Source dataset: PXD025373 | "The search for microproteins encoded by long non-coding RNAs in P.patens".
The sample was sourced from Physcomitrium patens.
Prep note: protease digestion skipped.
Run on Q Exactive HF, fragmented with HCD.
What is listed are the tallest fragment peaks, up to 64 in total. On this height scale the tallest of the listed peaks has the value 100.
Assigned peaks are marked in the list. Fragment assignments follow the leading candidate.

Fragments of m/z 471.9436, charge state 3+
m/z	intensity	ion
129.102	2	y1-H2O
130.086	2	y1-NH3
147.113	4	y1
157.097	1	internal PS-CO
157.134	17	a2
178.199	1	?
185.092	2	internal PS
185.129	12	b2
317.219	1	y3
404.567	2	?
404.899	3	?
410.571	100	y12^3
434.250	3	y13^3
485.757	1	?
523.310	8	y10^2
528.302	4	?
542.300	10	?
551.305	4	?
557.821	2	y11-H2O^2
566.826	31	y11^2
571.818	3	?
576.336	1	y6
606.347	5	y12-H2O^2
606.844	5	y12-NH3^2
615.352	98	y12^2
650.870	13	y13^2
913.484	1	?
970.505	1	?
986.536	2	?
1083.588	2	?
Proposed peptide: LAPSANRKSTAGLK
ID confidence: secure, 99%
Monoisotopic mass: 1412.8100 Da
Precursor error: -0.7 ppm
Share of listed intensity explained: 90%
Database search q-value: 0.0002
Observed mass: 1412.809 Da